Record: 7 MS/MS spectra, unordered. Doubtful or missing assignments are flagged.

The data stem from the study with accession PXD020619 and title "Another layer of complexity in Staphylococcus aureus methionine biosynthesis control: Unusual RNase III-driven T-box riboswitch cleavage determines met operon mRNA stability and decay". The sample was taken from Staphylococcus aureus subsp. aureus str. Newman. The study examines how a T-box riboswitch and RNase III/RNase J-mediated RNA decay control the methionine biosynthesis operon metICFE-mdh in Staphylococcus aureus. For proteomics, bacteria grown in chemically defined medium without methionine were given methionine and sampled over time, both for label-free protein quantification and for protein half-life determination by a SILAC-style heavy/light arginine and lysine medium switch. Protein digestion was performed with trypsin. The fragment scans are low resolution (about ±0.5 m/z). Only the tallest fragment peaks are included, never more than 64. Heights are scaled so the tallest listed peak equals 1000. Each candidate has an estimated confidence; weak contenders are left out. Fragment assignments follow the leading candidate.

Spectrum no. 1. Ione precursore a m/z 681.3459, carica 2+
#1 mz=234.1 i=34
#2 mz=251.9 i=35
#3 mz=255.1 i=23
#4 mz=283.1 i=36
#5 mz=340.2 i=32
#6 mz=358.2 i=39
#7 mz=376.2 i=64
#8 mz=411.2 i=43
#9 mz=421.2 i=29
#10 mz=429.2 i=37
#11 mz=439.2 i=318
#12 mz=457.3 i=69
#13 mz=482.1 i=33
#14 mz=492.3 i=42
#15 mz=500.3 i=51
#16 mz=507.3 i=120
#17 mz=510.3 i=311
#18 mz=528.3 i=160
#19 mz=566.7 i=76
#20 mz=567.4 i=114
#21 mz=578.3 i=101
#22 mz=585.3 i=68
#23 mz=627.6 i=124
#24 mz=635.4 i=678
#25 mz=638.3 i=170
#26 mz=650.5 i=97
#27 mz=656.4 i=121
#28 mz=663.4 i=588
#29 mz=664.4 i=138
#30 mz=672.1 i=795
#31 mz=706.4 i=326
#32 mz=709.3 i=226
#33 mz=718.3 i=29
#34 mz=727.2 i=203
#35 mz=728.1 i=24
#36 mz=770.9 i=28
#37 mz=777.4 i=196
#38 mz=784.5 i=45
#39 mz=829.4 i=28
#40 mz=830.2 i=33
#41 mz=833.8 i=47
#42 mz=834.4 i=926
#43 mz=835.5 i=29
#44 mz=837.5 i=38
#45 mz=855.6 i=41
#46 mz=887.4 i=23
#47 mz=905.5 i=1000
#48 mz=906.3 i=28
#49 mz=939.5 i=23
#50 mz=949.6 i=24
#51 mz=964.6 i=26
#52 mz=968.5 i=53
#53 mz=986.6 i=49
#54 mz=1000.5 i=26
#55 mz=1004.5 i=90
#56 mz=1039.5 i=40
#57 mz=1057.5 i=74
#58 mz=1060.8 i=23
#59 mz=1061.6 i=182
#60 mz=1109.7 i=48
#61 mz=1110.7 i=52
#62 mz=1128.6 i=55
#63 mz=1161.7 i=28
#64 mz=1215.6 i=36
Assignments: y2 +SK at 234.1; y4 +AA at 376.2; y5 +M at 507.3; y6 +A at 578.3; y7 +G at 635.4; y8 +A at 706.4; y9 +A at 777.4; y10 +G at 834.4; y11 +A at 905.5; y12 +V at 1004.5; y13 +G at 1061.6; b5 at 358.2; b6 +V at 457.3; b7 +A at 528.3; b8 +G at 585.3; b9 +A at 656.4; b11 +AG at 784.5; b14 +AMA at 1057.5; b15 +A at 1128.6; b4-H2O at 283.1; b5-H2O at 340.2; b6-H2O at 439.2; b7-H2O at 510.3; b9-H2O at 638.3; b10-H2O at 709.3; b12-H2O at 837.5; b13-H2O at 968.5; b14-H2O at 1039.5; b15-H2O at 1110.7; a7 at 500.3; prec-H2O++ at 672.1; y10 isotope at 835.5; y11 isotope at 906.3
Proposed peptide: AGTAGVAGAAGAMAASK
Probability correct: 99%
Next best: nothing close
Precursor error: +0.3 ppm; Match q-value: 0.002; Protein match: Elastin-binding protein EbpS (ebpS, A6QH29); Neutral mass: 1360.677 Da

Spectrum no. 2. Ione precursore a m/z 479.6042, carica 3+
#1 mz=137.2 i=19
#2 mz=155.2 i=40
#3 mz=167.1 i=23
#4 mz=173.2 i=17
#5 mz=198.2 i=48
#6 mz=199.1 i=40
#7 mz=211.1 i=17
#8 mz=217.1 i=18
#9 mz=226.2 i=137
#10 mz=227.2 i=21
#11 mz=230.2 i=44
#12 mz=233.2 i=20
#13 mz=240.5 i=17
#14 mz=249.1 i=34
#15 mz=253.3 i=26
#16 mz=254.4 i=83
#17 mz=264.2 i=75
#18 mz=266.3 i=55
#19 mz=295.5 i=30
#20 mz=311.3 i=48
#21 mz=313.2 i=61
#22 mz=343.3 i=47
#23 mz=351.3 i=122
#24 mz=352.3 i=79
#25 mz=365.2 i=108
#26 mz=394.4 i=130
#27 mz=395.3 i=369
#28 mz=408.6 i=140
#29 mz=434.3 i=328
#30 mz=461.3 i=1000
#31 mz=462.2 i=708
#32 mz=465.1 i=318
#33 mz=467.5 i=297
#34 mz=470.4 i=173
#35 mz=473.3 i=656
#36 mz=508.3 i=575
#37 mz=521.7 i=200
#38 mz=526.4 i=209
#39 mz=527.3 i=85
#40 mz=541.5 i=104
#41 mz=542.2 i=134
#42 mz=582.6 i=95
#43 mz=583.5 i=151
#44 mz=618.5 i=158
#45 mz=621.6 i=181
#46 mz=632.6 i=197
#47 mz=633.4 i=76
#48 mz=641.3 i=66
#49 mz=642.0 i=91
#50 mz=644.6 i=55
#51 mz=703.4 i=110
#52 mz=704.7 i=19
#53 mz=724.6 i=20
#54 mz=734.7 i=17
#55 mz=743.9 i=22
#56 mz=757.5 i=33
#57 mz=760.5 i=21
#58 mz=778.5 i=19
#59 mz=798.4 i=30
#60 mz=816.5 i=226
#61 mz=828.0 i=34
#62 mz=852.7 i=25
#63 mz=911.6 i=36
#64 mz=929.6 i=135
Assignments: y3 +PIR(+10) at 395.3; y3++ at 198.2; y4 +L at 508.3; y5 +I at 621.6; y5++ at 311.3; y6 +L at 734.7; b7 at 703.4; b8 +L at 816.5; b9 +I at 929.6; b9++ at 465.1; b10++ +L at 521.7; b2-H2O at 155.2; b7-H2O++ at 343.3; b9-H2O at 911.6
Proposed peptide: GDDSVTQLILPIR(+10)
Probability correct: 75%
Next best: another sequence or form [25%]
Neutral mass: 1435.791 Da

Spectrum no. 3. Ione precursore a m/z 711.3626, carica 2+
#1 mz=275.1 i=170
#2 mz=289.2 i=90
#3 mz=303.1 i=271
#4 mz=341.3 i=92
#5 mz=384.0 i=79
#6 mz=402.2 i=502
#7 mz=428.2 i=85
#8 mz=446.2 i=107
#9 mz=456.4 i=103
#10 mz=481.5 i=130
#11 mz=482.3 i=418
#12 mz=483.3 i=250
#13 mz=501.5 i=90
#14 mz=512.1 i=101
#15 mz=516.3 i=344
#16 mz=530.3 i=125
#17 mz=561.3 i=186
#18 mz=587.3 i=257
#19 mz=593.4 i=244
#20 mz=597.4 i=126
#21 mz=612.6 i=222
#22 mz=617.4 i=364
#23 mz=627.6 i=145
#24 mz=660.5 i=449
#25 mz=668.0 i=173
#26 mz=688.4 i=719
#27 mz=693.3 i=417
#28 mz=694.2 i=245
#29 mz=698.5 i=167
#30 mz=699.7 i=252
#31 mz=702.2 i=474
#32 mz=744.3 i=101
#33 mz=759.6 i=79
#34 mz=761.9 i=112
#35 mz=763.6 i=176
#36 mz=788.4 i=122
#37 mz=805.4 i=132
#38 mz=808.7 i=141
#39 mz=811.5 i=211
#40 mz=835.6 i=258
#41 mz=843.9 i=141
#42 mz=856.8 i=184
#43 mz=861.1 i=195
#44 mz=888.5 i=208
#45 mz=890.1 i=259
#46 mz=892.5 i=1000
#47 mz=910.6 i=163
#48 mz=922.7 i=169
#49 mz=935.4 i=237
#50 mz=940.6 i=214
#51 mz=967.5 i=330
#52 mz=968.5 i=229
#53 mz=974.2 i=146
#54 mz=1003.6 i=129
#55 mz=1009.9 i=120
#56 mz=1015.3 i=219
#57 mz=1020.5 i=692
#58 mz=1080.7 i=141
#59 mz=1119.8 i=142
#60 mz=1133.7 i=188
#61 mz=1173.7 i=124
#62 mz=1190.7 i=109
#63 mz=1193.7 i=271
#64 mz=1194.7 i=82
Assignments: y3 +GGR at 289.2; y5 +NI at 516.3; y6 +T at 617.4; y7 +A at 688.4; y8 +F at 835.6; y9 +G at 892.5; y10 +Q at 1020.5; y11 +V at 1119.8; b2 +(+26)-EF at 303.1; b4 +VQ at 530.3; b5 +G at 587.3; b7 +FA at 805.4; b10 +TNI at 1133.7; b11 +G at 1190.7; b3-H2O at 384.0; b7-NH3 at 788.4; b8-H2O at 888.5; b11-NH3 at 1173.7; a2 at 275.1; y4 or b3 at 402.2; prec-H2O++ at 702.2
Proposed peptide: (+26)-EFVQGFATNIGGR
Probability correct: 85%
Next best: another sequence or form [15%]
Precursor error: +0.5 ppm; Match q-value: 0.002; Neutral mass: 1420.711 Da

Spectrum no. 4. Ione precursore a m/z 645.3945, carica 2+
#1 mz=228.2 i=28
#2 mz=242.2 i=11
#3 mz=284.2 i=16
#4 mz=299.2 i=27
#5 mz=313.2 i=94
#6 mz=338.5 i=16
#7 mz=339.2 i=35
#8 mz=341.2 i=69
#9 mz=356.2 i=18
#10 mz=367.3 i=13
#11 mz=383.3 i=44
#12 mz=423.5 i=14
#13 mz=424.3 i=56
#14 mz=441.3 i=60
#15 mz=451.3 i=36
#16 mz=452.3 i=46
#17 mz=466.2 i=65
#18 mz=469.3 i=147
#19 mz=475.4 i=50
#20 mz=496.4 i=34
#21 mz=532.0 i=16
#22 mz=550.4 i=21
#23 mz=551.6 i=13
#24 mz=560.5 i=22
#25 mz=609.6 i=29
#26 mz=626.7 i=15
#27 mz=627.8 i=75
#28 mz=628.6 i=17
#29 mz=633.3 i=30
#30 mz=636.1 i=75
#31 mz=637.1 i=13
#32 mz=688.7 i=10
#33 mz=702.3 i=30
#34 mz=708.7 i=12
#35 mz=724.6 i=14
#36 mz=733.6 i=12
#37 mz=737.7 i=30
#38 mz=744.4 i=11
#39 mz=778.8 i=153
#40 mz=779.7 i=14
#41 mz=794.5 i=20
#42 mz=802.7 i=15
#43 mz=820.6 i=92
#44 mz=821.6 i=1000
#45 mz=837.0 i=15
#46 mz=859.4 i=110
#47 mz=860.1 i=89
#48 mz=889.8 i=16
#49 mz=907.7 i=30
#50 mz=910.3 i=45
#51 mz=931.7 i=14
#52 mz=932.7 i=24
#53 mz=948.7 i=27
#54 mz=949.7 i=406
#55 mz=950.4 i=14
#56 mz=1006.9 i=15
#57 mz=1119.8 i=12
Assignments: y3 +VVR(+10) at 383.3; y4 +I at 496.4; y5 +L at 609.6; y7 +PD at 821.6; y8 +Q at 949.7; y8++ at 475.4; y10++ +GI at 560.5; b3 +GLG at 228.2; b4 +I at 341.2; b5 +Q at 469.3; b9 at 907.7; y8-NH3 at 932.7; b5-H2O at 451.3; b5-NH3 at 452.3; a4 at 313.2; a5 at 441.3
Proposed peptide: GLGIQPDLIVVR(+10)
Probability correct: 99%
Next best: nothing close
Precursor error: +0.2 ppm; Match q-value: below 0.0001; Protein match: CTP synthase (pyrG, A6QIX1); Neutral mass: 1288.774 Da

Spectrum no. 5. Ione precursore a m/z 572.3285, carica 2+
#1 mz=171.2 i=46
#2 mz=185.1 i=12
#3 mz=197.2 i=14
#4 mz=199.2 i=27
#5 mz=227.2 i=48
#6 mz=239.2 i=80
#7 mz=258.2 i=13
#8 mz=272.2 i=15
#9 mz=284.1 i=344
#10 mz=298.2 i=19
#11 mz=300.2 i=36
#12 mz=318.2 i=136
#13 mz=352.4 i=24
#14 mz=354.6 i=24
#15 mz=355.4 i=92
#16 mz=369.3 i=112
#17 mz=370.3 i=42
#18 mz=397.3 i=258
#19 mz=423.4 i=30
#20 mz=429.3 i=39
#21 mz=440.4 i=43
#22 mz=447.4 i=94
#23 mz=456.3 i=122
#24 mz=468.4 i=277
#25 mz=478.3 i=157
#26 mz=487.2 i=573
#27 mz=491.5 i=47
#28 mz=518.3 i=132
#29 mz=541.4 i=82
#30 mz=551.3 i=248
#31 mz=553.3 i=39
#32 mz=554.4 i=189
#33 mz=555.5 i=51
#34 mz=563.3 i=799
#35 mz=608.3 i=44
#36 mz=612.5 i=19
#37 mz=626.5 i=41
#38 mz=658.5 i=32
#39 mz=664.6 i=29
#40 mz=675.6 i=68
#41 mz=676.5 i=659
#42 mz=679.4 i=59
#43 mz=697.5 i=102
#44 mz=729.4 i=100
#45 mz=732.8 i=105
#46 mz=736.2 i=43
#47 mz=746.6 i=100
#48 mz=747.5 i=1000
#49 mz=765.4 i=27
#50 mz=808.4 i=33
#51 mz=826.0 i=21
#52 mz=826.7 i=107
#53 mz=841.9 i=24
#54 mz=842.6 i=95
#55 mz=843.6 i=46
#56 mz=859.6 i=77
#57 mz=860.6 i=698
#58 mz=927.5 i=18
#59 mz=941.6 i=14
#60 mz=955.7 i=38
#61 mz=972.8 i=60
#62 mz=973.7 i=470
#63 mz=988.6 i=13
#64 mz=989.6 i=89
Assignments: y2 +YK(+8) at 318.2; y3 +E at 447.4; y4 +A at 518.3; y6 +TG at 676.5; y7 +A at 747.5; y8 +I at 860.6; y9 +I at 973.7; y9++ at 487.2; b2 +AV at 171.2; b3 +I at 284.1; b4 +I at 397.3; b5 +A at 468.4; b7 +TG at 626.5; b8 +A at 697.5; b9 +E at 826.7; b10 +Y at 989.6; y2-H2O at 300.2; y3-H2O at 429.3; y6-H2O at 658.5; y7-H2O at 729.4; y8-H2O at 842.6; y9-H2O at 955.7; a5 at 440.4; prec-H2O++ at 563.3
Proposed peptide: AVIIATGAEYK(+8)
Probability correct: 99%
Next best: nothing close
Precursor error: -0.2 ppm; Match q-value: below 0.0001; Protein match: Thioredoxin reductase (trxB, P66010); Neutral mass: 1142.642 Da

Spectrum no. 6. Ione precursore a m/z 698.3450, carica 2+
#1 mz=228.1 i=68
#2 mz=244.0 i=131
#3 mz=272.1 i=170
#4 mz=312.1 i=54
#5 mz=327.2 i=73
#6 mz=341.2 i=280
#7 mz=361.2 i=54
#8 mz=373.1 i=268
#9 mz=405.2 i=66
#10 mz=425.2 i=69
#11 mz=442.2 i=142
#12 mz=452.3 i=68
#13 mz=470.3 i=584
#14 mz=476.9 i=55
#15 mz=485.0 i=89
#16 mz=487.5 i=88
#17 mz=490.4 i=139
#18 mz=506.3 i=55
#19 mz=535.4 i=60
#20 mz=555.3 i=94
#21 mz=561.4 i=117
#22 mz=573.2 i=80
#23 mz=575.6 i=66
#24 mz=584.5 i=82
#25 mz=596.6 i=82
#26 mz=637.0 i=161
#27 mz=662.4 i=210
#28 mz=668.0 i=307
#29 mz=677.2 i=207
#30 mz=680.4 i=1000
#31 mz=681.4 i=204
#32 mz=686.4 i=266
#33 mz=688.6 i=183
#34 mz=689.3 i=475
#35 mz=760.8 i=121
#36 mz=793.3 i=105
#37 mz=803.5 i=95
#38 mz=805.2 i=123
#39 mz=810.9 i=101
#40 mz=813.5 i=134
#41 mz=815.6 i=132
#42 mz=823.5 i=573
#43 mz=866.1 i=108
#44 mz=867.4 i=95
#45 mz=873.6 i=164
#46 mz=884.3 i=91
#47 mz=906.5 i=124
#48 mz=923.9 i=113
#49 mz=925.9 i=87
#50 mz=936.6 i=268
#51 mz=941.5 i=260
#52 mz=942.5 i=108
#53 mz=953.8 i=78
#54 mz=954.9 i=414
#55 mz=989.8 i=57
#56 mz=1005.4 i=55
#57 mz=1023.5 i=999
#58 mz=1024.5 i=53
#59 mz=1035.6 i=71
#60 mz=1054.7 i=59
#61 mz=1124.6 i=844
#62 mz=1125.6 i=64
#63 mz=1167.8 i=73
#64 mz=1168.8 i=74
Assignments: y3 +ITK at 361.2; y4 +E at 490.4; y5 +A at 561.4; y7 +DF at 823.5; y8 +L at 936.6; y9 +S at 1023.5; y10 +T at 1124.6; b2 +(+26)-NM at 272.1; b3 +T at 373.1; b5 +SL at 573.2; b8 +DFA at 906.5; b9 +E at 1035.6; y9-H2O at 1005.4; b4-H2O at 442.2; b5-H2O at 555.3; a2 at 244.0; prec-H2O++ at 689.3; y9 isotope at 1024.5; y10 isotope at 1125.6
Proposed peptide: (+26)-NMTSLDFAEITK
Probability correct: 85%
Next best: another sequence or form [15%]
Precursor error: +0.2 ppm; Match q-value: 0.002; Protein match: Large ribosomal subunit protein uL2 (rplB, A6QJ89); Neutral mass: 1394.675 Da

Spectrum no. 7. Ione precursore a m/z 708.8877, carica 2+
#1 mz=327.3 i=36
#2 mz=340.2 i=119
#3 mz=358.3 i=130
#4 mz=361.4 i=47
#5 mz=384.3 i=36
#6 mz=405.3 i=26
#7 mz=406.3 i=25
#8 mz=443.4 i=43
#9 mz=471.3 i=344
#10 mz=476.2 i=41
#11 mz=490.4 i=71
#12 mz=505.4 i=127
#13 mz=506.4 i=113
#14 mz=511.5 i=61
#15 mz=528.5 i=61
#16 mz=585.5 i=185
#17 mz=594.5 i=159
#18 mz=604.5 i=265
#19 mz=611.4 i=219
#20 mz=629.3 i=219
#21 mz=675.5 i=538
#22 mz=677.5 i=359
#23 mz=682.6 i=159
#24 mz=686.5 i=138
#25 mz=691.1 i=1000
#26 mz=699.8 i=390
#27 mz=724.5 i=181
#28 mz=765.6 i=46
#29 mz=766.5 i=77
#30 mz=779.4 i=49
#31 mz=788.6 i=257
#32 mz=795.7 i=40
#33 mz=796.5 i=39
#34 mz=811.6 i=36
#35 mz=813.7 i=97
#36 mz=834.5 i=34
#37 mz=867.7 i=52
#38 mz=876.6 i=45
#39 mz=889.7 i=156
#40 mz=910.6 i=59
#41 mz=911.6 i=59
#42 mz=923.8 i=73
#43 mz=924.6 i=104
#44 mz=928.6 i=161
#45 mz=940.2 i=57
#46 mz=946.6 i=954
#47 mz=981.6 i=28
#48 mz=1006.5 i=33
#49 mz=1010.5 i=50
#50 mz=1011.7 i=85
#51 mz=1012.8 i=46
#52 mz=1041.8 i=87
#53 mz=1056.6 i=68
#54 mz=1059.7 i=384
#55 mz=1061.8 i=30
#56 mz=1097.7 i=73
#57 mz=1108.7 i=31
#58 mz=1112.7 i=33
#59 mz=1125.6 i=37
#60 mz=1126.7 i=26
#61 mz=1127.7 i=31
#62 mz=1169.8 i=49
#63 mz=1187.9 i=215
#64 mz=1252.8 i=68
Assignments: y3 +TIK at 361.4; y4 +E at 490.4; y5 +N at 604.5; y6 +A at 675.5; y7 +I at 788.6; y8 +T at 889.7; y9 +G at 946.6; y10 +L at 1059.7; y11 +Q at 1187.9; y11++ at 594.5; b3 +(cam)-ATQ at 358.3; b4 +L at 471.3; b5 +G at 528.5; b8 +TIA at 813.7; b10 +NE at 1056.6; y9-H2O at 928.6; y10-H2O at 1041.8; y11-H2O at 1169.8; y11-H2O++ at 585.5; b3-H2O at 340.2; b6-H2O at 611.4; b7-H2O at 724.5; b8-H2O at 795.7; b9-NH3 at 910.6; b12-H2O at 1252.8; a4 at 443.4; prec-H2O++ at 699.8
Proposed peptide: (cam)-ATQLGTIANETIK
Probability correct: 70%
Next best: another sequence or form [30%]
Neutral mass: 1415.761 Da